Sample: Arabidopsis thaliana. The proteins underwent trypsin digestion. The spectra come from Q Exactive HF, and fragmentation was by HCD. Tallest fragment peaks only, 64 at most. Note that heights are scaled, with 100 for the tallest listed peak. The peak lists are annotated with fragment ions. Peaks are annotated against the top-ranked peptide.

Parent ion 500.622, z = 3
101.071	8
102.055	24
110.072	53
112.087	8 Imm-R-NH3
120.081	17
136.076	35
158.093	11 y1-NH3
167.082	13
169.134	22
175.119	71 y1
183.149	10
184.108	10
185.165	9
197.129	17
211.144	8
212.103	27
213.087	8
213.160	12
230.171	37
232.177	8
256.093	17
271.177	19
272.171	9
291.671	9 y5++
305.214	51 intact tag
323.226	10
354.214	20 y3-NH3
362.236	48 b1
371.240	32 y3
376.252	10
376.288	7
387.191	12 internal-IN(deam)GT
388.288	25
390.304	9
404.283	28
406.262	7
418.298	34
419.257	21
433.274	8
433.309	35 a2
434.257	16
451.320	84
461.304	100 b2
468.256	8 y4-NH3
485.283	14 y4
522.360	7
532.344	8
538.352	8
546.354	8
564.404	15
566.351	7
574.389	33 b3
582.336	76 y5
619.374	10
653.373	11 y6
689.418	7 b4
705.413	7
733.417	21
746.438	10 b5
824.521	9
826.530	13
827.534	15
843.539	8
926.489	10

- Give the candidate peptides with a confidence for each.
  (tmtpro)-GVIN(deam)GTAPNPVR
Probability correct: 99%
Alternative assignments: -

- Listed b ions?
  b1, b2, b3, b4 and b5.